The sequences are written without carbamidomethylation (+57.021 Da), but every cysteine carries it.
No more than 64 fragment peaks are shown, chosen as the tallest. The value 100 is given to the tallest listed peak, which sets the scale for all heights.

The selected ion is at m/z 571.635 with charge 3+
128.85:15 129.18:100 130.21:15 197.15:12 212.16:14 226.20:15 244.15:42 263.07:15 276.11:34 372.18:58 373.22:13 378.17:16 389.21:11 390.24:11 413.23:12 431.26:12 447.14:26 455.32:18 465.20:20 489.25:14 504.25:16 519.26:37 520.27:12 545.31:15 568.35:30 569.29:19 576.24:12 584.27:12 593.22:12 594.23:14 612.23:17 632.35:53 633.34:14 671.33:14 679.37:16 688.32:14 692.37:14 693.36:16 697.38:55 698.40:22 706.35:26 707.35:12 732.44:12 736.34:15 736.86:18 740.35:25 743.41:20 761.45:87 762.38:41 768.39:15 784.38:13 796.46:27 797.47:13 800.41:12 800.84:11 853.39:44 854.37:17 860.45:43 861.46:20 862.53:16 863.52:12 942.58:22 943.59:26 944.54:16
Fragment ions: y2 +PK at 244.15, y3 +K at 372.18, y4 +M[+15.9949] at 519.26, y5 +I at 632.35, y6 +E at 761.45, y7 +V at 860.45, y12++ at 736.34, y13++ +K at 800.41, b3 +IKF at 389.21, b6 +DDS at 706.35, b7 +F at 853.39, b11++ at 671.33, b13++ +KP at 784.38, y6-H2O at 743.41, b6-H2O at 688.32, b4 or y8++ at 504.25, y3 13C at 373.22, y4 13C at 520.27, y5 13C at 633.34, b6 13C at 707.35, y6 13C at 762.38, b7 13C at 854.37, y7 13C at 861.46
Ranked matches:
1. IKFDDSFVEIM[+15.9949]KPK [very strong, 99%]
Modifications: oxidation on M11
Formula: C79H125N17O23S
Calculated mass: 1711.8855 Da
Intensity explained: 44%
Bond coverage: 11 of 13
Protein match: Glucose-6-phosphate isomerase (pgi, Q10XI2)
Residues: 29-42
Precursor neutral mass: 1711.883 Da
Order not fixed by the main ion series: D4-S6

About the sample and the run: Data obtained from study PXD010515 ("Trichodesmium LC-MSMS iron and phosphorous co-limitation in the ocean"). The biological material was derived from Trichodesmium erythraeum IMS101. Sample details: strain: IMS101. enzyme=trypsin. The data come from Orbitrap Fusion. Fragments were measured at unit resolution, so match them within 0.5 m/z.